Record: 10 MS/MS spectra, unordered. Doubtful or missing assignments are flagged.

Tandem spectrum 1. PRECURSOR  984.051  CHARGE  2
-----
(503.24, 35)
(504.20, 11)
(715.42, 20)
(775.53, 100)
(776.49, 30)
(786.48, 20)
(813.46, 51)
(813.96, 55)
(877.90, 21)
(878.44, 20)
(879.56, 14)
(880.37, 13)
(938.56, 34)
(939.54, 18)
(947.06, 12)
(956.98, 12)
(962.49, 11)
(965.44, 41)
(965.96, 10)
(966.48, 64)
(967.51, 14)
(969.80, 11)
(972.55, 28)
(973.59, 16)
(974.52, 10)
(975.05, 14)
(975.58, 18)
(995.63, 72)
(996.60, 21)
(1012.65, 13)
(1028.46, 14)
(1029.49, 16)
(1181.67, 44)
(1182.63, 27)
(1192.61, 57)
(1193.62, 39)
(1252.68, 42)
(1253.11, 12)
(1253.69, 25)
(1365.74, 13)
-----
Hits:
  IVEPYIAWGYPNLK[iTRAQ8plex]: 99%
Theoretical neutral mass: 1966.0871 Da
Share of listed intensity explained: 62%
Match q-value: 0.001
Protein: Large ribosomal subunit protein uL30 (RPL7, P18124)
Order not shown by the fragments: I1-V2, P4-Y5, P11-K14
Explained peaks: b6 715.42, y4 775.53, y4 iso1 776.49, b7 786.48, y11(2+) 813.46, y12(2+) 877.90, y5 938.56, y5 iso1 939.54, b8 972.55, b8 iso1 973.59, precursor-18(2+) 975.05, y6 995.63, y6 iso1 996.60, b9 1029.49, y7 1181.67, y7 iso1 1182.63, b10 1192.61, b10 iso1 1193.62, y8 1252.68, y9 1365.74

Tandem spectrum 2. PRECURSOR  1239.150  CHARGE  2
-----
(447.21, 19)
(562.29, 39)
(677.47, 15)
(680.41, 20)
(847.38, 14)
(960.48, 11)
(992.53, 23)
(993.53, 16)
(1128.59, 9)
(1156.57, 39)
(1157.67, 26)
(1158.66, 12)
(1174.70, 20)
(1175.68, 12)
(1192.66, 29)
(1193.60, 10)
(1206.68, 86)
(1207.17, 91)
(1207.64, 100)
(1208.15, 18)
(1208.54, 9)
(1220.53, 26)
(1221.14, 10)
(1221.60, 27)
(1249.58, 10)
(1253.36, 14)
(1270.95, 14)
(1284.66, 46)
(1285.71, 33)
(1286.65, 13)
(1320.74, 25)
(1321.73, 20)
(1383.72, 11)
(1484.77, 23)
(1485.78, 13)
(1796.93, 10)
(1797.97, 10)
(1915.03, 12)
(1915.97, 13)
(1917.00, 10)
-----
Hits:
  [iTRAQ8plex]-IM[Oxidation]DQAITVGAPVIGLN[Deamidated]DSGGAR isolated at M+1: 90%
Theoretical neutral mass: 2475.2946 Da
Share of listed intensity explained: 56%
Protein: Propionyl-CoA carboxylase beta chain, mitochondrial (PCCB, P05166)
Order not shown by the fragments: I1-D3, Q4-I6, P11-V12, G14-L15, S18-R22
Explained peaks: y5 447.21, y6 562.29, y7 677.47, b3 680.41, y9 847.38, y10 960.48, b6 992.53, b6 iso1 993.53, y12 1156.57, y12 iso1 1157.67, b8-18 1174.70, b8 1192.66, b8 iso1 1193.60, a9 1221.60, b9 1249.58, y14 1284.66, y14 iso1 1285.71, b10 1320.74, b10 iso1 1321.73, y15 1383.72, y16 1484.77, y16 iso1 1485.78, y19 1796.93, y19 iso1 1797.97, b16 1915.03, b16 iso1 1915.97

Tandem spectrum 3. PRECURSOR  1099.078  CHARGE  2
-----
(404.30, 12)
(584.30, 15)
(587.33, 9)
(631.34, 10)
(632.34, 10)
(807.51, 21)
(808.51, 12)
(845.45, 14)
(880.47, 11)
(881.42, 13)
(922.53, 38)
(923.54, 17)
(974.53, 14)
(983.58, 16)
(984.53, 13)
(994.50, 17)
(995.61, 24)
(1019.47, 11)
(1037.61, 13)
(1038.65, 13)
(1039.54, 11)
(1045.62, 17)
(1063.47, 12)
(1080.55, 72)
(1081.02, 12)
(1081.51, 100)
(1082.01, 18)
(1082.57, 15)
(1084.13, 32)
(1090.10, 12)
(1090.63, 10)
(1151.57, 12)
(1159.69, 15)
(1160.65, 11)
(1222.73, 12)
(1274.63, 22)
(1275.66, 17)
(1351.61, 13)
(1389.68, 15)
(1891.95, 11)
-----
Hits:
  [iTRAQ8plex]-VQALEEANN[Deamidated]DLENK[iTRAQ8plex] isolated at M+1: 90%
Theoretical neutral mass: 2195.1531 Da
Share of listed intensity explained: 39%
Protein: Keratin, type I cytoskeletal 9 (KRT9, P35527)
Order not shown by the fragments: Q2-E5, L11-K14
Explained peaks: b1 404.30, y4 807.51, y4 iso1 808.51, b5 845.45, y5 922.53, y5 iso1 923.54, b6 974.53, y6-18 1019.47, y6 1037.61, b7 1045.62, y7 1151.57, b8 1159.69, b8 iso1 1160.65, y8 1222.73, b9 1274.63, b9 iso1 1275.66, y9 1351.61, b10 1389.68

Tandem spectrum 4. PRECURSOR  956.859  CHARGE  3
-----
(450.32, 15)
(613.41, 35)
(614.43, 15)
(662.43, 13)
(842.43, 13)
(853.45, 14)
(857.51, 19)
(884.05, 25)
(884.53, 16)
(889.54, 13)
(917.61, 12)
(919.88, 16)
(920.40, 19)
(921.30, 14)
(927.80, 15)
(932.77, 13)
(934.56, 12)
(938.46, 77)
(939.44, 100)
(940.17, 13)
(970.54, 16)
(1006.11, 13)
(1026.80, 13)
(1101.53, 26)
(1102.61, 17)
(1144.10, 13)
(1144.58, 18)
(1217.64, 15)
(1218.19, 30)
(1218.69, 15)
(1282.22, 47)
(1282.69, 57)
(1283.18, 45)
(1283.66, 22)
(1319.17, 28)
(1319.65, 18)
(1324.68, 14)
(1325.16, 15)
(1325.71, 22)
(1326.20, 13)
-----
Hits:
  [iTRAQ8plex]-EFFEIMPNYAK[iTRAQ8plex]NIIVGFAR isolated at M+1: 80%
Explained peaks: y4 450.32, y6 662.43, b4 857.51, y13(2+) 884.05, y8 889.54, b5 970.54, y15(2+) 1006.11, b6 1101.53, b6 iso1 1102.61, y17(2+) 1144.58, y18(2+) 1217.64

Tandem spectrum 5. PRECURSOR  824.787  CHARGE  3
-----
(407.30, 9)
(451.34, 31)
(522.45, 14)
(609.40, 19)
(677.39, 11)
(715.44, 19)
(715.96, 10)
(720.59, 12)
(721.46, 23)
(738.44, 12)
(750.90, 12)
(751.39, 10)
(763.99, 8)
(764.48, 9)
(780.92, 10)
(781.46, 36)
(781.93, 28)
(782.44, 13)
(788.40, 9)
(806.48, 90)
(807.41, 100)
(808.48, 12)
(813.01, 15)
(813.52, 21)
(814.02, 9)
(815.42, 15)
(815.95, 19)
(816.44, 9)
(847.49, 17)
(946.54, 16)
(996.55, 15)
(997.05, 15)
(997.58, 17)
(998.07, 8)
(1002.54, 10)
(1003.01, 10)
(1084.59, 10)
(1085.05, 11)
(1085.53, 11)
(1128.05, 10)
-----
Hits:
  IFGYPVGIVGNNGVLFSESAK[iTRAQ8plex]: 90%
Theoretical neutral mass: 2471.3367 Da
Share of listed intensity explained: 46%
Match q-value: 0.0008
Protein: Methylcrotonoyl-CoA carboxylase beta chain, mitochondrial (MCCC2, Q9HCC0)
Order not shown by the fragments: I1-Y4, P5-V6, G7-I8, G10-V14, F16-S17
Explained peaks: y1 451.34, y2 522.45, y3 609.40, b6 677.39, y4-17 721.46, y4 738.44, b15(2+) 750.90, y12(2+) 763.99, y5-18 807.41, y13(2+) 813.52, b16-18(2+) 815.42, b8 847.49, b9 946.54, y17(2+) 997.05, b20-18(2+) 1002.54, y7 1085.53

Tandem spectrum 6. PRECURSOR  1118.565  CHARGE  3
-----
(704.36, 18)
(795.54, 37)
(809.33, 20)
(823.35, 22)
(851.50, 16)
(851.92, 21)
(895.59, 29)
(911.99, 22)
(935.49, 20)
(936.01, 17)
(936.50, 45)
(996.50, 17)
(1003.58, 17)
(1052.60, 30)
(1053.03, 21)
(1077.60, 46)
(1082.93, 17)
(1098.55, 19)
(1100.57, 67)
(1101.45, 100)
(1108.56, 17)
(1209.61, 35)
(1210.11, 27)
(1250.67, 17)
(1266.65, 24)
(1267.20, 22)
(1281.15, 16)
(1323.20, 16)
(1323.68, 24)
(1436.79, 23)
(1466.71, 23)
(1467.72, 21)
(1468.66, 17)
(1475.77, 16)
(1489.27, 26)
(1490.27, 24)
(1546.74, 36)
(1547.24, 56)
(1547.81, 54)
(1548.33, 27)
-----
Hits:
  [iTRAQ8plex]-VLYDAEISQIHQSVTDTNVILSMDN[Deamidated]SR: 95%
Theoretical neutral mass: 3352.6764 Da
Share of listed intensity explained: 42%
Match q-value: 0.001
Protein: Keratin, type II cytoskeletal 2 epidermal (KRT2, P35908)
Order not shown by the fragments: L2-D4, A5-I7, S8-Q9, H11-Q12, S13-V14, T15-D16, T17-V19, S22-D24, S26-R27
Explained peaks: b4 795.54, y7 823.35, b12(2+) 851.50, b14-18(2+) 935.49, y8 936.50, b16(2+) 1052.60, b7 1108.56, b19(2+) 1209.61, y11 1250.67, b20(2+) 1266.65, b21(2+) 1323.20, b9 1323.68, b10 1436.79, y13 1466.71, y13 iso1 1467.72, y26(2+) 1475.77, b24(2+) 1489.27, b25(2+) 1547.24

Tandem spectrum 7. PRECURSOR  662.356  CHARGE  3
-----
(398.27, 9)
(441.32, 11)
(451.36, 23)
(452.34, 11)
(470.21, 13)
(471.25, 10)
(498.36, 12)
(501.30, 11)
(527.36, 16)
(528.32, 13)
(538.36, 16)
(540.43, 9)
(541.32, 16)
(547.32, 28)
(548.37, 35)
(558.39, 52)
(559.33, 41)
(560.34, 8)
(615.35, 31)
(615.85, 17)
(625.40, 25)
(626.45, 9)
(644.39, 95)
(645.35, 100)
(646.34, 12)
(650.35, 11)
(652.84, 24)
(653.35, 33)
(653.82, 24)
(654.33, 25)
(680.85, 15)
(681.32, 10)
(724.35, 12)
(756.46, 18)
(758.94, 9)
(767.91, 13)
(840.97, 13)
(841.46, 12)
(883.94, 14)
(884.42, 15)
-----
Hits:
  K[iTRAQ8plex]AYGGAYDVMSSK[iTRAQ8plex]: 65%
  [iTRAQ8plex]-KAYGGAYDVMSSK[iTRAQ8plex]: 10%
Explained peaks for the first candidate: y1 451.36, y2 538.36, b9(2+) 615.35, y3 625.40, y3 iso1 626.45, b10(2+) 680.85, b4 or b11(2+) 724.35, y4 756.46, b12(2+) or y12-18(2+) 767.91

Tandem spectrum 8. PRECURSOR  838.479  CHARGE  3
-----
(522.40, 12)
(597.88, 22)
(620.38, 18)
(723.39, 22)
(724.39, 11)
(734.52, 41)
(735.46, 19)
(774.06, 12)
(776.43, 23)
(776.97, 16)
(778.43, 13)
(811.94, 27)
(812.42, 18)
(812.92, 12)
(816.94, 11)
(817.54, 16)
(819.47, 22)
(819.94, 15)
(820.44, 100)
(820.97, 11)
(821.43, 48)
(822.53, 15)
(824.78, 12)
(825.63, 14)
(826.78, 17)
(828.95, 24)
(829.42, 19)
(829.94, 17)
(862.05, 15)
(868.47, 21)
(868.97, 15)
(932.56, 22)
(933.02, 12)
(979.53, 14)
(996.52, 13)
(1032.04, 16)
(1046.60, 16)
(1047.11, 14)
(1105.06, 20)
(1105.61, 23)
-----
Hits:
  [iTRAQ8plex]-N[Deamidated]K[iTRAQ8plex]LNDLEDALQQAK[iTRAQ8plex]: 55%
  [iTRAQ8plex]-NK[iTRAQ8plex]LN[Deamidated]DLEDALQQAK[iTRAQ8plex]: 45%
Protein: Keratin, type II cytoskeletal 1 (KRT1, P04264)
Explained peaks for the first candidate: y2 522.40, b5(2+) 597.88, b8(2+) 776.43, y4 778.43, b9(2+) 811.94, b10(2+) 868.47, b11(2+) 932.56, b12(2+) 996.52, b13(2+) 1032.04

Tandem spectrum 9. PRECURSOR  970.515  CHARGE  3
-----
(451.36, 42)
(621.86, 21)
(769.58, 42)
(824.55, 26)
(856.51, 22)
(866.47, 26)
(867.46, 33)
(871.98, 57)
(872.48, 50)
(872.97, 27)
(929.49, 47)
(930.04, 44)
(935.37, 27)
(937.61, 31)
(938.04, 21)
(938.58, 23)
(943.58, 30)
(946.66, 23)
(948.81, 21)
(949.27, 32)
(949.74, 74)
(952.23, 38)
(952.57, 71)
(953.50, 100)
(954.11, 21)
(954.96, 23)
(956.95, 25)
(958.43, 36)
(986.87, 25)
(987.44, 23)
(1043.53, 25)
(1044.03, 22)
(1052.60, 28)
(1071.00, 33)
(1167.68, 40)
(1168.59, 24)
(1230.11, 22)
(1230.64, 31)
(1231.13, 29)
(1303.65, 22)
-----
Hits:
  [iTRAQ8plex]-IITHPNFN[Deamidated]GNTLDN[Deamidated]DIM[Oxidation]LIK[iTRAQ8plex]: 70%
  [iTRAQ8plex]-IITHPN[Deamidated]FNGNTLDN[Deamidated]DIM[Oxidation]LIK[iTRAQ8plex]: 10%
Explained peaks for the first candidate: y1 451.36, b8(2+) 621.86, b4 769.58, y4 824.55, b5 866.47, b13(2+) 871.98, b14(2+) 929.49, y5 937.61, y14-17(2+) or y14-18(2+) 956.95, b15(2+) 986.87, b16(2+) 1043.53, y6 1052.60, y16(2+) 1071.00, y7 1167.68, y7 iso1 1168.59, b19(2+) 1230.11

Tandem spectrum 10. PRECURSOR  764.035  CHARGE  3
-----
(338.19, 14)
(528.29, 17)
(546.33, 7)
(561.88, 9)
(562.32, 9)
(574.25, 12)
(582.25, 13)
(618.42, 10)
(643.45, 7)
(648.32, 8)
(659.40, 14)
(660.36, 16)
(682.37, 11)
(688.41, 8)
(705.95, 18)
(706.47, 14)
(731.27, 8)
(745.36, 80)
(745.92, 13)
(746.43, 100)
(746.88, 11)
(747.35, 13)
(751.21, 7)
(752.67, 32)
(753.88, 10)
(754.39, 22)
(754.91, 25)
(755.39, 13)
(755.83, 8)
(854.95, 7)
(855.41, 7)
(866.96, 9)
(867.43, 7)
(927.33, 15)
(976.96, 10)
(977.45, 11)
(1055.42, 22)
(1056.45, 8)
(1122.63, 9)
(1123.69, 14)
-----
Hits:
  LDSELK[iTRAQ8plex]NMQDMVEDYR: 75%
Explained peaks: y2 338.19, y8(2+) 528.29, y4 582.25, b8(2+) 618.42, b9(2+) 682.37, b12(2+) 854.95, y11(2+) 866.96, y7 927.33, b14(2+) 977.45, y8 1055.42, y8 iso1 1056.45

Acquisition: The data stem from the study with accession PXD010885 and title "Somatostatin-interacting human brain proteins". The sample is from Homo sapiens. The sample: material: brain frontal lobe extract; clinical group: non-dementia postmortem; extract: streptavidin affinity capture eluate with biotinylated somatostatin peptide baits; mixed baits: SST28, SST14, SST14Δ7–10 control. Protein cleavage by trypsin. Instrument: Orbitrap Fusion ETD, CID. MS2 resolution: low (0.5 m/z tolerance).